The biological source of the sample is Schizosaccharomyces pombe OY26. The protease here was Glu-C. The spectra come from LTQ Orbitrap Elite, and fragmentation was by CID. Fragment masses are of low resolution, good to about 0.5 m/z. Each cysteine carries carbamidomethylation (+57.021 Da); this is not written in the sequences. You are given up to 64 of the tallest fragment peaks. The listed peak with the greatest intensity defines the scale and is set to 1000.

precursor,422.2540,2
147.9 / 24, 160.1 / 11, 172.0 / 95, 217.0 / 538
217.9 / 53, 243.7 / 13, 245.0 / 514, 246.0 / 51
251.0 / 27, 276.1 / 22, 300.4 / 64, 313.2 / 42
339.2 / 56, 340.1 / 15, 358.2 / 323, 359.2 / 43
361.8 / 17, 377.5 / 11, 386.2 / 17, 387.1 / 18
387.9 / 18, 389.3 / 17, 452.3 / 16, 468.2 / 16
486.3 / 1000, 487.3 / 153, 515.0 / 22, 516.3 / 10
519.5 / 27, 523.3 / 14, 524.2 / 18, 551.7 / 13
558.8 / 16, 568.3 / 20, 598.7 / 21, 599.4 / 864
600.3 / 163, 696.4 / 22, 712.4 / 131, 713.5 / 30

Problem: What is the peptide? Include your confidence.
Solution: MLLPLKE
P(correct): 99%

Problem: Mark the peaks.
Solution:
147.9 y1+
217.0 a2+
245.0 b2+
276.1 y2+
300.4 y5++
358.2 b3+
359.2 b3+ isotope
486.3 y4+
487.3 y4+ isotope
568.3 b5+
599.4 y5+
600.3 y5+ isotope
696.4 b6+
712.4 y6+
713.5 y6+ isotope